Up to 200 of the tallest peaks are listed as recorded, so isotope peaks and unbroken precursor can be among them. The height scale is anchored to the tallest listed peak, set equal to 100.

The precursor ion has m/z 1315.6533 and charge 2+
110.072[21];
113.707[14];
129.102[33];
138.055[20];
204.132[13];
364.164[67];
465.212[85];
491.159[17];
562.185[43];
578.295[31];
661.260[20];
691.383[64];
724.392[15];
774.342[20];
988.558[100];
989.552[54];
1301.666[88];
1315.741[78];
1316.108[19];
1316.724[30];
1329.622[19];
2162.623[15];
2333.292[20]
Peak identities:
204.132 y2+ +GK
364.164 y3+ +C(cam)
465.212 y4+ +T
578.295 y5+ +I
691.383 y6+ +L
988.558 y9+ +PTV
1301.666 y12+ +PTD
491.159 b4+
562.185 b5+ +A
661.260 b6+ +V
774.342 b7+ +L
1329.622 b12+
129.102 y1-H2O+
110.072 imm(H)
989.552 y9+ isotope
Sequence: C(cam)SNEAVLVATFHPTDPTVLITC(cam)GK
Reliability: 90%
PTMs: carbamidomethylation on C1 and carbamidomethylation on C22
Molecular formula: C114H184N30O37S2
Calculated mass: 2629.2880 Da
Explained intensity: 76%
Backbone bonds with an ion: 11 of 23
From protein: Echinoderm microtubule-associated protein-like 2 (EML2, O95834)
Organism: Homo sapiens
Precursor neutral mass: 2629.292 Da

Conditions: Derived from Homo sapiens. The sample: material: kidney tissue; method: LC-MS/MS, Q Exactive HF. Cleaved with trypsin. Spectra were acquired by HCD fragmentation.